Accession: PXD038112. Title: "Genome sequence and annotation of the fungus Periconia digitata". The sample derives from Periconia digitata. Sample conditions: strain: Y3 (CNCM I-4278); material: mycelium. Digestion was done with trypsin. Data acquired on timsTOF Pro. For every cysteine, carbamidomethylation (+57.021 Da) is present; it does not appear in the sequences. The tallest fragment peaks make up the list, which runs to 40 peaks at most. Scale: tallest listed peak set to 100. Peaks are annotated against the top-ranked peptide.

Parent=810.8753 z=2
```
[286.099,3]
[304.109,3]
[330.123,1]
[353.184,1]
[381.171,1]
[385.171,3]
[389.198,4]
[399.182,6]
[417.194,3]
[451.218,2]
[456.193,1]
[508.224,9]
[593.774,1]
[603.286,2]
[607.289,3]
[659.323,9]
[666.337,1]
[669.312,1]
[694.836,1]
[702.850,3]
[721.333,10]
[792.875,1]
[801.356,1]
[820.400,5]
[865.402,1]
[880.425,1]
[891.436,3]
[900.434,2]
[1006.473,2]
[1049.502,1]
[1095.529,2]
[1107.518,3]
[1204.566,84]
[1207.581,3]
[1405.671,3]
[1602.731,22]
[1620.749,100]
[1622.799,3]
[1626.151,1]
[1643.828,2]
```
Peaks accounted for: y5 (508.224), y6 +V (607.289), y7 +N (721.333), y8 +V (820.400), y9 +A (891.436), y10 +D (1006.473), y11 +T (1107.518), y12 +P (1204.566), y13²⁺ +L (659.323), y14²⁺ +S (702.850), b3 +ESS (304.109), b4 +L (417.194), b8 (801.356), b9 +V (900.434), y12-H2O²⁺ (593.774), b3-H2O (286.099), b4-H2O (399.182), b11-H2O (1095.529), a4 (389.198), precursor (1620.749), PTDA internal (385.171)
Best hit: ESSLPTDAVNVGGHTH - confident, 99%
Modified residues: none | Theoretical neutral mass: 1619.7540 Da | Share of listed intensity explained: 83% | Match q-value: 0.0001 | Protein match: Phospholipid-transporting ATPase (PDIGIT_LOCUS1489, A0A9W4U3B6) | Species: Periconia digitata | Neutral mass: 1619.736 Da | Order taken from the database: E1-S2, G12-H16